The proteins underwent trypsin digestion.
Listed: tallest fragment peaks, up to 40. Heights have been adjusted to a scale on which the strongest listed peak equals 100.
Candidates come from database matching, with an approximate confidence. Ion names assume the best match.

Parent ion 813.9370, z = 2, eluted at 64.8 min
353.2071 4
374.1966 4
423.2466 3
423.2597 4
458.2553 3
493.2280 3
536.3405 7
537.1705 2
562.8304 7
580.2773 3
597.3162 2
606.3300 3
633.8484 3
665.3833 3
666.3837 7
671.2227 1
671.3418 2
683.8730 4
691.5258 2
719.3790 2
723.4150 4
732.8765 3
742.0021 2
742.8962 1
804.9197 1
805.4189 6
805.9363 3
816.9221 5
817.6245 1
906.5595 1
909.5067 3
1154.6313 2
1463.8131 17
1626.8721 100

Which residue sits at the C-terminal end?
K (lysine).

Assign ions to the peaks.
423.2597 y3 +YLK, 536.3405 y4 +I, 665.3833 y5 +E, 906.5595 y7 +LK, 683.8730 y11++, 1463.8131 y12 +P, 805.4189 precursor-NH3++, 1626.8721 precursor, 458.2553 internal SELK, 671.3418 internal PLMSEL

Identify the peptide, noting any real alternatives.
1) YPLMSELKEIYLK 0.99